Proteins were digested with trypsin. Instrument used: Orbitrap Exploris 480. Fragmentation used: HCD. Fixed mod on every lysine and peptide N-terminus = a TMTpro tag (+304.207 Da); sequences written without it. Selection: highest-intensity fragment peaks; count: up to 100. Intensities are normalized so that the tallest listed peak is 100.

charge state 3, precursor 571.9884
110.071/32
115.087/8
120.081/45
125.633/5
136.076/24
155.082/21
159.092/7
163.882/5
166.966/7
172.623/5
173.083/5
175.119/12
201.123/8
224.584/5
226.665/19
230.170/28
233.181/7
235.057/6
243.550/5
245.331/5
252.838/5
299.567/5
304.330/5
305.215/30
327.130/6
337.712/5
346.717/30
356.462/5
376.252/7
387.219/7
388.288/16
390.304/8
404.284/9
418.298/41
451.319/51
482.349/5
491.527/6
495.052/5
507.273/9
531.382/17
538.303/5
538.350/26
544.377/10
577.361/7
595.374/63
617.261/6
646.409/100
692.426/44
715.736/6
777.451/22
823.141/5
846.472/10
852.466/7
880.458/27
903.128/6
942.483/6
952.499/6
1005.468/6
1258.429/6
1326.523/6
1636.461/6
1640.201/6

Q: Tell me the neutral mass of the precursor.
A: Using (m/z − 1.00728) × 3, the mass is 1712.943 Da.

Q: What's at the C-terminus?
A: K, lysine.

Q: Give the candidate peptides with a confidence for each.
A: ILDMCAAPGSK
How sure: 99%

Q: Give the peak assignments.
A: 155.082 int(PG), 235.057 int(MC), 305.215 cleaved tag, 337.712 y4-H2O++, 346.717 y4++, 390.304 a1+, 418.298 b1+, 451.319 y1+, 531.382 b2+, 538.350 y2+, 577.361 y3-H2O+, 595.374 y3+, 646.409 b3+, 692.426 y4+, 777.451 b4+, 852.466 a5+, 880.458 b5+

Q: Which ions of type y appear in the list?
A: y1, y2, y3 and y4.

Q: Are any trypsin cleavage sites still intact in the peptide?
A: No missed sites.